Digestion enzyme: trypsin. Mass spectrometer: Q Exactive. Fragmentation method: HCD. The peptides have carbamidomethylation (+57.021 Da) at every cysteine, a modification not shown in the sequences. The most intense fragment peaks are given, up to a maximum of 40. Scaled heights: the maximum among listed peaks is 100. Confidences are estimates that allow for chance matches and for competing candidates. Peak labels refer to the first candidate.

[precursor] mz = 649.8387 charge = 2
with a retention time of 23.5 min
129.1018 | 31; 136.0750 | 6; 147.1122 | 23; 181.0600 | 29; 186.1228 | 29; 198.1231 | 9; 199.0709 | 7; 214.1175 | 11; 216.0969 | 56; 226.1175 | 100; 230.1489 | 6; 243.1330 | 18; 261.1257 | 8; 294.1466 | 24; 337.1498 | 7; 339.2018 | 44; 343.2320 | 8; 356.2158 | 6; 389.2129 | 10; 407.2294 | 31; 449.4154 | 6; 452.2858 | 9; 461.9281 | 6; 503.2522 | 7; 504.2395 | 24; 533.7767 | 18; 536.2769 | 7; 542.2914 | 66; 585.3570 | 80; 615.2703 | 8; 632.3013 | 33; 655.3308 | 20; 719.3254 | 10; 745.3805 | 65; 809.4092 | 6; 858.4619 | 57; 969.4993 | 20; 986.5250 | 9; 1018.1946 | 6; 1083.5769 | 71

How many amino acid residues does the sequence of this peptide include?
11 residues in total.

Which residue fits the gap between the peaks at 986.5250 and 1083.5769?
The match is proline (P): gap 97.0519, residue mass 97.0528.

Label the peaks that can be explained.
y1 +K = 147.1122 | y3 +NQ = 389.2129 | y4 +D = 504.2395 | y5 +Q = 632.3013 | y6 +I = 745.3805 | y7 +I = 858.4619 | y8 +Q = 986.5250 | y9 +P = 1083.5769 | y9^2 = 542.2914 | b2 +SQ = 216.0969 | y1-H2O = 129.1018 | y5-NH3 = 615.2703 | y8-NH3 = 969.4993 | y9-NH3^2 = 533.7767 | b2-NH3 = 199.0709 | b5-H2O = 536.2769 | internal QP-CO = 198.1231 | internal QP = 226.1175 | internal PQI = 339.2018 | internal PQII = 452.2858

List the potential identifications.
SQPQIIQDNQK
Certainty: almost certain

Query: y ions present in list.
y1, y3, y4, y5, y6, y7, y8 and y9.

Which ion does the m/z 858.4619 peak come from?
m/z 858.4619 = y7; the last 7 residues (IIQDNQK), charge 1+.

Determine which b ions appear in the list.
b2.

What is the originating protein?
Putative aldehyde dehydrogenase-like protein YHR039C (MSC7, P38694), residues 35 to 45.